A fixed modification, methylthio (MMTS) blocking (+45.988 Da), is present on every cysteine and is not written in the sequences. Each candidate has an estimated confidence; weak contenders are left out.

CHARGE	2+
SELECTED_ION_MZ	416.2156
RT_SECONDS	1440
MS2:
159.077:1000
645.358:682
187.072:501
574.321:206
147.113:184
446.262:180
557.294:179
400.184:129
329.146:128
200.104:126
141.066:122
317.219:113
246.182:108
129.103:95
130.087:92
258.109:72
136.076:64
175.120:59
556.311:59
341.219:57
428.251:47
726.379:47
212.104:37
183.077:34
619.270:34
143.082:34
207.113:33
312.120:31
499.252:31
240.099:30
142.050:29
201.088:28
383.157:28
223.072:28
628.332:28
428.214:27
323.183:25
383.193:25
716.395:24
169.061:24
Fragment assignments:
y1-H2O	129.10
y1-NH3	130.09
int(AA)	143.08
y1	147.11
a2	159.08
b2-H2O	169.06
int(EA-H2O)	183.08
b2	187.07
int(AQ)	200.10
int(EA)	201.09
b3-H2O	240.10
y2	246.18
b3	258.11
y3	317.22
y6(2+)	323.18
int(AQE)	329.15
int(AAQE)	400.18
int(QEAV)	428.21
y4-H2O	428.25
y4	446.26
y5-H2O	556.31
y5-NH3	557.29
y5	574.32
y6-NH3	628.33
y6	645.36
y7	716.40
Rank 1: DAAQEAVK
ID confidence: 99%
Molecular formula: C34H58N10O14; Monoisotopic mass: 830.4134 Da; Cleavages seen: 7 of 7; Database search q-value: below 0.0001; Order taken from the database: none

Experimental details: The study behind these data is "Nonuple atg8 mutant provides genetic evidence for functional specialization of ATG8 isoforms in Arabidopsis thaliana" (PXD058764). The material is from Arabidopsis thaliana. Conditions of this sample: strain: Col-0; material: seedlings, 7-day-old; extract: streptavidin pull-down of biotinylated proteins, on-bead trypsin digest. The digest was prepared with trypsin. Instrument = Orbitrap Exploris 480; fragmentation = HCD.